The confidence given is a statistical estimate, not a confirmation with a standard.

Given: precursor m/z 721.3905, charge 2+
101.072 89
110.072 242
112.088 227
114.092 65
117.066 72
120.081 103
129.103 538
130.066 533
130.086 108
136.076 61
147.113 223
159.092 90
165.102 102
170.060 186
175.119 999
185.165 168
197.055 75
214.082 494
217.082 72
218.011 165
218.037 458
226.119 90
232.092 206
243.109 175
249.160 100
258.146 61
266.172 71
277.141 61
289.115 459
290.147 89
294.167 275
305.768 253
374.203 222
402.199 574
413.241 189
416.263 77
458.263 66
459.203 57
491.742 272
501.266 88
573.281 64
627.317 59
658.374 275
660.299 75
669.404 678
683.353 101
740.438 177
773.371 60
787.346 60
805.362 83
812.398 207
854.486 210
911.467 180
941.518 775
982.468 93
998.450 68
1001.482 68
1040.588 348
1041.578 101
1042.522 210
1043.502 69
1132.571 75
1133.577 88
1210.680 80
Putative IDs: {"[Carbamidomethyl]-SSGLVSNAPGVQIR": "75%", "something unlisted": "25%"}
Neutral mass: 1440.766 Da
Fragment annotation:
101.072: immonium Q
112.088: immonium R-17
117.066: a1
175.119: y1
214.082: b2-18
226.119: int(APG)
232.092: b2
258.146: int(SGL)
289.115: b3
374.203: a4
402.199: b4
416.263: y3
501.266: b5
669.404: y6
740.438: y7
773.371: b8
854.486: y8
941.518: y9
1040.588: y10
1210.680: y12

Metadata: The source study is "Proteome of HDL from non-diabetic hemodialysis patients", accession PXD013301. The sample under study is from Homo sapiens. Sample details: material: HDL from plasma; clinical group: hemodialysis, non-diabetic. Enzymatic digestion was performed using trypsin. Note that the instrument was Q Exactive.